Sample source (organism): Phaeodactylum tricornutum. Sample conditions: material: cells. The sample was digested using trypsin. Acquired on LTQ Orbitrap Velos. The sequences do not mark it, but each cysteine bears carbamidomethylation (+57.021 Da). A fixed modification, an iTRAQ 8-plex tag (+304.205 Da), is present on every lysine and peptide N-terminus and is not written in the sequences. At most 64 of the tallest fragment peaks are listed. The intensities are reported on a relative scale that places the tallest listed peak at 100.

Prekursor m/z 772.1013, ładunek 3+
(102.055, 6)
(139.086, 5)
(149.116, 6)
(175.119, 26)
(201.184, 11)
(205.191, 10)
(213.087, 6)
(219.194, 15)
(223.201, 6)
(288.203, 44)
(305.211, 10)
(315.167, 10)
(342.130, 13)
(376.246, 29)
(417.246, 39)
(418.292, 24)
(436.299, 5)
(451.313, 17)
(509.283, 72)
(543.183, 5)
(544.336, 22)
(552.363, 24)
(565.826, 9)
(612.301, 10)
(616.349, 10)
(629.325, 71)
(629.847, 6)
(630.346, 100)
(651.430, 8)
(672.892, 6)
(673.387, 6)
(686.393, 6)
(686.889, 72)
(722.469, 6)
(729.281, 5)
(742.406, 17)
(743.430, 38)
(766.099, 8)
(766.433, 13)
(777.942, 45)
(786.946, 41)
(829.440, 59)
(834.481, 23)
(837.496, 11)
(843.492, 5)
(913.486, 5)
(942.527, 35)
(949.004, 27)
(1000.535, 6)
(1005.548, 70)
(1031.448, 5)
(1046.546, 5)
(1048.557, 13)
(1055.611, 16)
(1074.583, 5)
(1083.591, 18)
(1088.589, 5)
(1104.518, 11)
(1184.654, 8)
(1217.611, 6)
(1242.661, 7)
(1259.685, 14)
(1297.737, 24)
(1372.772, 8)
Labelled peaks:
102.055 → immonium E
175.119 → y1
213.087 → internal PD
288.203 → y2
305.211 → tag ion
315.167 → y5++
342.130 → internal PDE
417.246 → y3
418.292 → b1
509.283 → b6++
565.826 → b7++
612.301 → y5-NH3
629.325 → y5
630.346 → b8++
686.889 → b9++
742.406 → y6
743.430 → b10++
766.099 → precursor-H2O+++
766.433 → precursor-NH3+++
777.942 → b11-H2O++
786.946 → b11++
829.440 → y7
834.481 → b12-H2O++
843.492 → b12++
913.486 → y15++
942.527 → y8
949.004 → y16++
1000.535 → b6-NH3
1005.548 → b15-NH3++
1055.611 → y9
1184.654 → y10
1242.661 → b8-NH3
1259.685 → b8
1297.737 → y11
1372.772 → b9
Match: LAQREDLEIISIPDELR - almost certain, 99%
Modified residues: only the fixed ones
Molecular formula: C94[13C]7H172N27[15N]O33
Error: -1.1 ppm
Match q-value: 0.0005
Taxon: Phaeodactylum tricornutum
Observed mass: 2313.282 Da